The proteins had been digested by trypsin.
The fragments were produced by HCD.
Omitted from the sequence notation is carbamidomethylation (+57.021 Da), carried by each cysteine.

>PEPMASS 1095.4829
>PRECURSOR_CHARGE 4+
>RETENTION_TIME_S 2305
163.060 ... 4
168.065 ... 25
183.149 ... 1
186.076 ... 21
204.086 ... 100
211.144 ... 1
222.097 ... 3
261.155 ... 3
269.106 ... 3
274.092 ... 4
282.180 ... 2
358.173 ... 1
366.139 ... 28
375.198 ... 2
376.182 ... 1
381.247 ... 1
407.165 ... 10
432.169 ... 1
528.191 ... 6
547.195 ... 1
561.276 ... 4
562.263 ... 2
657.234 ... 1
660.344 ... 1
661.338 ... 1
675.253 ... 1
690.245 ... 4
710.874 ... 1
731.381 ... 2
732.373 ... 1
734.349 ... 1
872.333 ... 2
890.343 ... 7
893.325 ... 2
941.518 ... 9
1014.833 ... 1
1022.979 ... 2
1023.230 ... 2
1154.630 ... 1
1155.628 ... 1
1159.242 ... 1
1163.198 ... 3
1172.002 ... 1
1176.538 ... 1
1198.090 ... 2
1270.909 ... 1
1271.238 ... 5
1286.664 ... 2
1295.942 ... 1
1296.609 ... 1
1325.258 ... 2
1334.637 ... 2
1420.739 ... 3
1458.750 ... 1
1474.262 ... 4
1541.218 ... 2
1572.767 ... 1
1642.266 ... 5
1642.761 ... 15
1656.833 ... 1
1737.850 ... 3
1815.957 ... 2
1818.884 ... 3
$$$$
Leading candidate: MHYDQSQPPYYN(+1298.48)VTAMNVPIAVWNGGK - 90%
Mods: an N-glycan of composition HexNAc4Hex3 on N12; Chemical formula: C189H284N40O75S2; Calculated monoisotopic mass: 4377.9080 Da; Precursor error: -1.3 ppm; Intensity explained: 77%; Bonds covered: 12 of 26; Observed mass: 4377.902 Da
Peaks accounted for:
HexNAc-2H2O 168.065
int. PI-CO 183.149
HexNAc-H2O 186.076
HexNAc 204.086
int. PI 211.144
y3 261.155
b2 269.106
int. PIA 282.180
y4-NH3 358.173
HexHexNAc 366.139
y4 375.198
int. VPIA 381.247
b3 432.169
Hex2HexNAc 528.191
b4 547.195
y5 561.276
y6 660.344
b5 675.253
y7 731.381
int. PPYYNV 734.349
b7-H2O 872.333
b7 890.343
y9 941.518
y11 1154.630
y11 isotope 1155.628
Y4³⁺ 1270.909
Y4³⁺ isotope 1271.238
Y1²⁺ 1642.266
Y1²⁺ isotope 1642.761